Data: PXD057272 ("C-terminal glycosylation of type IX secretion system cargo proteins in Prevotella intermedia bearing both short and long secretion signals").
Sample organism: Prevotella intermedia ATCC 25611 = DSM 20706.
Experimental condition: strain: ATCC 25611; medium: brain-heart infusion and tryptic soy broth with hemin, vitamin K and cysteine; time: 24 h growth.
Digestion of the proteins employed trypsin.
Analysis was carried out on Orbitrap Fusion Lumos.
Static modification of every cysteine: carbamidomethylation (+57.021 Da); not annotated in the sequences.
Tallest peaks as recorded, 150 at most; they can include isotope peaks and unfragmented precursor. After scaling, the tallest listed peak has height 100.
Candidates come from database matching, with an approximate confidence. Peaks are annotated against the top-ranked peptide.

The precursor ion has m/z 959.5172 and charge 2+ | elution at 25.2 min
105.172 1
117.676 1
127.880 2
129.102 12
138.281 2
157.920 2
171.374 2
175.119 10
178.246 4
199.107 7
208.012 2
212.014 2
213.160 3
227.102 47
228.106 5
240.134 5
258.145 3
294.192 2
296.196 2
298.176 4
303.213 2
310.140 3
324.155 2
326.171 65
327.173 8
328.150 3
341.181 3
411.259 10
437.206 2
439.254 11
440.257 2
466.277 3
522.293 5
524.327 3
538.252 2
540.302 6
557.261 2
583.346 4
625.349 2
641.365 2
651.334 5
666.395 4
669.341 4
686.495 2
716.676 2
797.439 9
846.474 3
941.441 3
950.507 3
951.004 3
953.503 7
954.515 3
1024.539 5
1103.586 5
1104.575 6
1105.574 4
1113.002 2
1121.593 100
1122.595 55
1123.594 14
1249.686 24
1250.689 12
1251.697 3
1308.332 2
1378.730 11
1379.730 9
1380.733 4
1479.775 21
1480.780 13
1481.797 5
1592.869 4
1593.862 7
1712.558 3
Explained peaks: 175.119 (y(1)), 199.107 (a(2)), 213.160 (internal VI), 227.102 (b(2)), 228.106 (b(2) isotope), 240.134 (internal EK-H2O), 258.145 (internal EK), 298.176 (a(3)), 303.213 (y(2)), 326.171 (b(3)), 327.173 (b(3) isotope), 411.259 (a(4)), 439.254 (b(4)), 440.257 (b(4) isotope), 466.277 (y(3)), 522.293 (b(5)-H2O), 540.302 (b(5)), 625.349 (y(11)^2), 651.334 (b(6)-H2O), 666.395 (y(5)), 669.341 (b(6)), 797.439 (b(7)), 846.474 (y(15)^2), 950.507 (prec-H2O^2), 951.004 (prec-H2O^2 isotope), 953.503 (y(8)), 954.515 (y(8) isotope), 1024.539 (y(9)), 1103.586 (y(10)-H2O), 1104.575 (y(10)-NH3), 1105.574 (y(10)-NH3 isotope), 1121.593 (y(10)), 1122.595 (y(10) isotope), 1123.594 (y(10) 2nd isotope), 1249.686 (y(11)), 1250.689 (y(11) isotope), 1251.697 (y(11) 2nd isotope), 1378.730 (y(12)), 1379.730 (y(12) isotope), 1380.733 (y(12) 2nd isotope), 1479.775 (y(13)), 1480.780 (y(13) isotope), 1592.869 (y(14)), 1593.862 (y(14) isotope)
Peptide: PEVITEKPAGTETVYKR (prob. 99%)
Mods: none
Theoretical neutral mass: 1917.0207 Da
Error: -0.5 ppm
Matched intensity: 87%
Backbone bonds with an ion: 12 of 16
Observed mass: 1917.020 Da
Order taken from the database: P1-E2, G10-E12, T13-V14